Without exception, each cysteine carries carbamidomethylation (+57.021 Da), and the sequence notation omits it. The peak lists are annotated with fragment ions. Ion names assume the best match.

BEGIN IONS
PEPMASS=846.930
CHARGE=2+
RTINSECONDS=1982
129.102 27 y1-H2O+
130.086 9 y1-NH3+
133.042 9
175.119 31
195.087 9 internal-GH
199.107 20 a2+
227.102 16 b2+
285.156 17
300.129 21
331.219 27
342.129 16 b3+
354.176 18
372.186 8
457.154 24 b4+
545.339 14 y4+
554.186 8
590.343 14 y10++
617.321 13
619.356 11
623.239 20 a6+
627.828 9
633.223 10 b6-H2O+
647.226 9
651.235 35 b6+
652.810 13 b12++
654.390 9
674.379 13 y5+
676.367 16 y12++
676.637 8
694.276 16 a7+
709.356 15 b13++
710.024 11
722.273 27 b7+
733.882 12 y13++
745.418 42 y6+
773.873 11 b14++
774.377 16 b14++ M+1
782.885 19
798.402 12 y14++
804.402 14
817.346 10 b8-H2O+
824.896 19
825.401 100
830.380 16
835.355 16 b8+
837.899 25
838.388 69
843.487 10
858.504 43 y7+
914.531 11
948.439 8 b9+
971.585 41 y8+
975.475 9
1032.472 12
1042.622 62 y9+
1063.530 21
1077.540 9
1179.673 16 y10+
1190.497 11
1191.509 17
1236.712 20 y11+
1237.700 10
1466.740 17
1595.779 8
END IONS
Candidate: PEDDGHALLAERIEK (confidence 99%)
Calculated monoisotopic mass: 1691.8479 Da
Explained intensity: 51%
Cleavages seen: 14 of 14
Order not fixed by the main ion series: none

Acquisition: Species sampled: Homo sapiens. Recorded for this sample: clinical group: histologically normal; time: fetal; material: testis; extract: basic reversed-phase peptide fractionation; method: basic reversed-phase fractionation, LTQ Orbitrap Elite; fraction: 11. Dissociation method: HCD.